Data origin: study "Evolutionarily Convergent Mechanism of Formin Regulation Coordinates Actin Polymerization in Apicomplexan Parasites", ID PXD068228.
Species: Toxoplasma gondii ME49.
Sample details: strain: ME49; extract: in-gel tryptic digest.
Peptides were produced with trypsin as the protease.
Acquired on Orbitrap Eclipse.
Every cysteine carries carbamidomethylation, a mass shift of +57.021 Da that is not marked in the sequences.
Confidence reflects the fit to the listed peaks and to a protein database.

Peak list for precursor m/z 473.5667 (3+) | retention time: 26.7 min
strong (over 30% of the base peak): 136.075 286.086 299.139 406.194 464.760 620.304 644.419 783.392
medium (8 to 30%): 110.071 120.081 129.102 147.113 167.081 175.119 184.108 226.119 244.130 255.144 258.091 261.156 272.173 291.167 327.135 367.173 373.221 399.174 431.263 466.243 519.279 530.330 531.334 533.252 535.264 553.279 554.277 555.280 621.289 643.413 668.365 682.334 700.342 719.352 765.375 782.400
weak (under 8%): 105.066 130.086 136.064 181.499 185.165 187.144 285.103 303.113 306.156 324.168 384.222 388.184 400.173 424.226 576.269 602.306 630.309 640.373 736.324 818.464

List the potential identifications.
TQHVSFVSCTPR (confident)

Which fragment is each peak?
y(4) = 533.252; F immonium = 120.081; b(6)-H2O = 682.334; b(3) = 367.173; y(2) = 272.173; b(6) = 700.342; y(3) = 373.221; b(5)-H2O = 535.264; y(2)-NH3 = 255.144; H immonium = 110.071; b(4) = 466.243; y(6) = 719.352; y(1) = 175.119; b(5) = 553.279

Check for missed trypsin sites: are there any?
The peptide contains none.

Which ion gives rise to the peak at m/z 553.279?
The ion at m/z 553.279 is b(5), corresponding to the first 5 residues (TQHVS), charge 1+.

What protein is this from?
Uncharacterized protein (TGME49_239800, S8F4N2), residues 298 to 309.

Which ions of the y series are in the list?
y1, y2, y3, y4 and y6.